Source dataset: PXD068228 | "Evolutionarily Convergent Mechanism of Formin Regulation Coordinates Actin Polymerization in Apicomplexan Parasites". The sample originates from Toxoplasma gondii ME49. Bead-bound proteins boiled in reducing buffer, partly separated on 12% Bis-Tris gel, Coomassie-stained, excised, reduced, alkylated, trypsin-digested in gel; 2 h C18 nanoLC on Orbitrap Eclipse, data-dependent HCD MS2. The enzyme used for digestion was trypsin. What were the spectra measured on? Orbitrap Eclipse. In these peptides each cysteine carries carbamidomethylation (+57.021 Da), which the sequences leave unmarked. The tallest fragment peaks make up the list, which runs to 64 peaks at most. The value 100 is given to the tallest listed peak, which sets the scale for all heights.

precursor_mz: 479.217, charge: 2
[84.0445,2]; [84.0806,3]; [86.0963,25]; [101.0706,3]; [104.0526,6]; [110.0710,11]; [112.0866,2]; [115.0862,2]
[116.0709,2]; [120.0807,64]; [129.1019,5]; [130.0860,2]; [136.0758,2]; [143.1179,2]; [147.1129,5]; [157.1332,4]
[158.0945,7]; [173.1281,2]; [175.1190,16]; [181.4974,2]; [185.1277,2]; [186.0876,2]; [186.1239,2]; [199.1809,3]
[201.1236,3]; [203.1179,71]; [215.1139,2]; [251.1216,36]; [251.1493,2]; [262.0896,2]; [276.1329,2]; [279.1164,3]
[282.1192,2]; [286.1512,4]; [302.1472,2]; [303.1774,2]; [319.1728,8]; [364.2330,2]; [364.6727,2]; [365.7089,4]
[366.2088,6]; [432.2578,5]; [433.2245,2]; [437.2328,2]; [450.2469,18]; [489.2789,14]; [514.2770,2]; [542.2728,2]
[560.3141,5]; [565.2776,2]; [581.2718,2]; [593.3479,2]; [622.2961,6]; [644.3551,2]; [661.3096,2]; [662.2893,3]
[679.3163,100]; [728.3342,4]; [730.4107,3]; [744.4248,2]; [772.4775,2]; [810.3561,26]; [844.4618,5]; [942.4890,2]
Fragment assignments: 679.3163 y6; 120.0807 F immonium; 251.1216 a2; 810.3561 y7; 450.2469 y3; 175.1190 y1; 158.0945 y1-17; 622.2961 y5; 104.0526 M immonium; 286.1512 y2-17; 662.2893 y6-17; 279.1164 b2; 101.0706 Q immonium; 303.1774 y2; 433.2245 y3-17; 112.0866 R-17 immonium; 84.0445 Q-17 immonium; 565.2776 y4; 276.1329 FQ internal; 661.3096 y6-18
Possible peptides: {"FMGGDFQR": "very high, 99%"}
Modifications: none
Chemical formula: C42H60N12O12S
Calculated mass: 956.4174 Da
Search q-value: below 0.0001
From protein: DEAD/DEAH box helicase domain-containing protein (TGME49_294350, A0A125YTI6)
Location: 1329-1336
Organism: Toxoplasma gondii